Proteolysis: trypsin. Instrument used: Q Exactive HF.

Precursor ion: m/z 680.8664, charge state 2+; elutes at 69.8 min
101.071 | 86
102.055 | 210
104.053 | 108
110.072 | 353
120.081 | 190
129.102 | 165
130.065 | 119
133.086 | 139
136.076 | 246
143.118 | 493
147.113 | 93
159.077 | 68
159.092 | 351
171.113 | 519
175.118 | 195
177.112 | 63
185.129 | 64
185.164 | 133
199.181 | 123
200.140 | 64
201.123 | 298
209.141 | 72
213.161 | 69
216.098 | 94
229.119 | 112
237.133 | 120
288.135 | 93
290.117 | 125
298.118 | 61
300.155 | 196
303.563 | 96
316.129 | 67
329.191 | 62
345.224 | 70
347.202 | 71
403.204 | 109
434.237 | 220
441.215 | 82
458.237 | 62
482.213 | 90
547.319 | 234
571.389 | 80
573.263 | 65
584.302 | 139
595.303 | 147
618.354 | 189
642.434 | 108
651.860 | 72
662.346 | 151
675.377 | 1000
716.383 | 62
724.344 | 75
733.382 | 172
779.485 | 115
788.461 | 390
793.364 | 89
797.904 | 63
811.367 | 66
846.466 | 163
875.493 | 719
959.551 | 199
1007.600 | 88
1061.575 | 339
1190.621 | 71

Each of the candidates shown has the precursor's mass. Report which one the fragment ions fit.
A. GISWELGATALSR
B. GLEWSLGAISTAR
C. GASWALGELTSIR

B, peptide GLEWSLGAISTAR. Matched fragment ions of the b and y series: 8 for A, 13 for B and 3 for C.

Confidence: very strong
Peak identities: [(102.06, "imm. E"), (143.12, "a2"), (159.09, "imm. W"), (171.11, "b2"), (175.12, "y1"), (185.13, "int AI"), (201.12, "int SL"), (288.14, "int EW-CO"), (298.12, "int EW-H2O"), (300.16, "b3"), (316.13, "int EW"), (329.19, "y3-H2O"), (347.20, "y3"), (434.24, "y4"), (547.32, "y5"), (573.26, "b5"), (618.35, "y6"), (675.38, "y7"), (788.46, "y8"), (875.49, "y9"), (1061.58, "y10"), (1190.62, "y11")]
Further peaks fit a co-eluting peptide: HVMNLESVNTYEGTHDIHALILGR [z=4] - b2 237.13, y3 345.22, y5 571.39, b5 595.30, b6 724.34, y7 779.49, y9 1007.60